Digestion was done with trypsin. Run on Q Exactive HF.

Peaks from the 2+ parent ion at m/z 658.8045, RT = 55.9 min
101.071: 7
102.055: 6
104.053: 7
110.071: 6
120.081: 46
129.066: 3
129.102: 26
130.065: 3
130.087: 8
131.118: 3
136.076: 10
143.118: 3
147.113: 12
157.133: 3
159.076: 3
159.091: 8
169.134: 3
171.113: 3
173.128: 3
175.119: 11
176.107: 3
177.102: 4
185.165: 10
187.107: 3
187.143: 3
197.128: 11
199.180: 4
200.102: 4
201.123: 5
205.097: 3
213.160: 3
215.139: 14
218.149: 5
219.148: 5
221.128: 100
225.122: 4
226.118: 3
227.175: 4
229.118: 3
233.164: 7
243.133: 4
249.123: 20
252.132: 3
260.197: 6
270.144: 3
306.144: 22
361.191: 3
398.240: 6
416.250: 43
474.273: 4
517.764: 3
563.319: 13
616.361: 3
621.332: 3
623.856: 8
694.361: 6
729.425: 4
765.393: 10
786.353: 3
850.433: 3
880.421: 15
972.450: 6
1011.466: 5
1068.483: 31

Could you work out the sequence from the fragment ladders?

Since the precursor at m/z 658.8045 has charge 2+, its neutral mass is 1315.594 Da.

y fragments, read from the C-terminus, starting with one water and one proton (19.018):
y1 147.113: +128.095 = K
y2 218.149: +71.036 = A
y4 416.250: +198.101 = possibly P + T
y5 563.319: +147.069 = F
y6 694.361: +131.042 = M
y7 765.393: +71.032 = A
y8 880.421: +115.028 = D
y9 1011.466: +131.045 = M
y10 1068.483: +57.017 = G
Last y ion to MH+: 248.12 = possibly F + T

Starting from a proton (1.007), the b series reads from the N-terminus:
b2 249.123: +248.116 = possibly F + T
b3 306.144: +57.021 = G

So far the sequence reads [248.116 Da]GMDAMF[198.101 Da]AK, with masses in place of the unread parts.

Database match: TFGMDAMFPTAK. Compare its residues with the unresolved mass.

- TF: calculated 248.116, observed 248.116
- PT: calculated 198.100, observed 198.101
Whole peptide: calculated 1315.594 Da, measured 1315.594.

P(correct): 0.99
Peak labels: immonium M (104.053); immonium F (120.081); y1-H2O (129.102); y1-NH3 (130.087); y1 (147.113); FG-CO internal (177.102); y2-NH3 (201.123); FG internal (205.097); y2 (218.149); a2 (221.128); b2 (249.123); PTA-H2O internal (252.132); PTA internal (270.144); b3 (306.144); y4-H2O (398.240); y4 (416.250); y5 (563.319); y6 (694.361); y7 (765.393); y8 (880.421); y9 (1011.466); y10 (1068.483)